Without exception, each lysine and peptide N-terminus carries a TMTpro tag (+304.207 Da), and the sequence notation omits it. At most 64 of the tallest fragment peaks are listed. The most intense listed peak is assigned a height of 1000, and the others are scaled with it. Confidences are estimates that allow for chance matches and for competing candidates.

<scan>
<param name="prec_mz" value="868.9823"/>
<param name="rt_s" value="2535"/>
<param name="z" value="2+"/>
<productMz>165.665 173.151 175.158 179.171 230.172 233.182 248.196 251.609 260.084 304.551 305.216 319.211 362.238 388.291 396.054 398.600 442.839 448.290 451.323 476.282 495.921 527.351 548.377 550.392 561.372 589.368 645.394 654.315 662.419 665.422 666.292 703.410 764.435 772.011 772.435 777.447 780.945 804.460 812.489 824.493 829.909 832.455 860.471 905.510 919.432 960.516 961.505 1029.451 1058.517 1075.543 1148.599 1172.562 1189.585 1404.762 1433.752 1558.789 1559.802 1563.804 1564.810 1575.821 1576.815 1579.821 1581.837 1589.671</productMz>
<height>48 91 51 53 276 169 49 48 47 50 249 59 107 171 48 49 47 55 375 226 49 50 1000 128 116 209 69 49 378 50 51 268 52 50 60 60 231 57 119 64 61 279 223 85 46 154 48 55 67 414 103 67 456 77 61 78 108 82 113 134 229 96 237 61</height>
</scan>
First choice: GNLNEQDNPK
Reliability: 99%
Modifications: only the fixed ones; Formula: C61[13C]14H123N17[15N]4O25; Theoretical neutral mass: 1735.9350 Da; Precursor error: +8.7 ppm; Bond coverage: 9 of 9; From protein: Ankyrin repeat domain 12 (Ankrd12, G5E893); Protein's organism: Mus musculus; Order not shown by the fragments: none
Peak annotations: 451.323 [y1 +K] | 548.377 [y2 +P] | 662.419 [y3 +N] | 777.447 [y4 +D] | 905.510 [y5 +Q] | 1148.599 [y7 +NE] | 362.238 [b1 +G] | 476.282 [b2 +N] | 589.368 [b3 +L] | 703.410 [b4 +N] | 832.455 [b5 +E] | 960.516 [b6 +Q] | 1075.543 [b7 +D] | 1189.585 [b8 +N] | 645.394 [y3-NH3] | 1058.517 [b7-NH3] | 1172.562 [b8-NH3] | 448.290 [a2] | 561.372 [a3] | 804.460 [a5] | 860.471 [precursor-NH3++] | 305.216 [tag ion]

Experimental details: The sample originates from Mus musculus. The sample: run type: fraction series; material: cerebellum; fraction: 54. Digestion protease: trypsin. Instrument: Orbitrap Exploris 480 (fragmentation by HCD).